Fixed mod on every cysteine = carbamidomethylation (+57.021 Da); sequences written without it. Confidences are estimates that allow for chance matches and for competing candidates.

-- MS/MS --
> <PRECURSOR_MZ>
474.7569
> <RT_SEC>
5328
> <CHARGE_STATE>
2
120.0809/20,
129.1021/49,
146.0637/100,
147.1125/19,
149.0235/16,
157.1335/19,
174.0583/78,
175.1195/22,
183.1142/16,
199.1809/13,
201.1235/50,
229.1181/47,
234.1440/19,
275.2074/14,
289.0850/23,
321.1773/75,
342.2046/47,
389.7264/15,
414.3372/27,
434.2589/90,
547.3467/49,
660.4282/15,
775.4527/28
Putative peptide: [Acetyl]-MDLILSSK (firm, 99%)
Mods: acetylation on the N-terminus
Formula: C41H73N9O14S
Precursor error: -0.6 ppm
Explained intensity: 83%
Observed mass: 947.499 Da
Peak identities: {"129.1021": "y1-H2O", "146.0637": "a1", "147.1125": "y1", "174.0583": "b1", "183.1142": "internal-LS-H2O", "201.1235": "internal-LS", "229.1181": "internal-DL", "234.1440": "y2", "289.0850": "b2", "321.1773": "y3", "342.2046": "internal-DLI", "434.2589": "y4", "547.3467": "y5", "660.4282": "y6", "775.4527": "y7"}

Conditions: Origin (species): Solanum lycopersicum. The sample: strain: Micro-Tom; material: stamens from 10 mm floral buds. Proteolytic enzyme: trypsin. The mass spectrometer was Q Exactive.